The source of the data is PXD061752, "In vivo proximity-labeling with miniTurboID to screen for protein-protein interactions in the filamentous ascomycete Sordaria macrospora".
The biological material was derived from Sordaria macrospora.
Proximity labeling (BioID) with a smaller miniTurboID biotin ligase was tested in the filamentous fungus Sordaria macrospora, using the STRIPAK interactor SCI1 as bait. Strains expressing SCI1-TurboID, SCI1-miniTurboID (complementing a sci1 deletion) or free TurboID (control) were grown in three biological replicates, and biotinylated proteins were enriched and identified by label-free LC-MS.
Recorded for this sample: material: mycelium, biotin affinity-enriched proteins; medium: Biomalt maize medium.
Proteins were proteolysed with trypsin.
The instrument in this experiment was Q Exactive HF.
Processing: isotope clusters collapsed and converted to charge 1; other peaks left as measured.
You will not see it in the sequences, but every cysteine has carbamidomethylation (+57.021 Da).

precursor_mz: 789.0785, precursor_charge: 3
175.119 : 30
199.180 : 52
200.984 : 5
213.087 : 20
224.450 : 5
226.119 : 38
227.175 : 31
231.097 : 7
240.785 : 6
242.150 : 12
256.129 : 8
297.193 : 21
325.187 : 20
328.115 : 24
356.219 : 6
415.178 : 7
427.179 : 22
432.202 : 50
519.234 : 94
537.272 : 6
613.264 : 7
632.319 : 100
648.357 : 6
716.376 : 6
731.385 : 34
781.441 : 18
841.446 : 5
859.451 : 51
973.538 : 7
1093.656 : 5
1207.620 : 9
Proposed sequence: LIETPGAVPDDVWLQVLSPCR, very strong
Modified residues: only the fixed ones | Calculated monoisotopic mass: 2364.2148 Da | Precursor error: -0.5 ppm | Explained intensity: 90% | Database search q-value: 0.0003 | Source protein: 2-isopropylmalate synthase (SMACR_05453, A0A8S8ZLV2) | Location: 89-109 | Protein's organism: Sordaria macrospora | Order not fixed by the main ion series: T4-V8, P9-V12, W13-L14, P19-C20
Fragment ions:
y5 632.319
y4 519.234
a2 199.180
y7 859.451
y3 432.202
internal PGA 226.119
y6 731.385
b2 227.175
y1 175.119
internal PDD 328.115
internal VPDD 427.179
internal PGAV 325.187
internal PD 213.087
b8 781.441
internal LQ 242.150
b12 1207.620
internal TPG 256.129
y3-NH3 415.178
internal PDDVW 613.264
internal ET 231.097
b3 356.219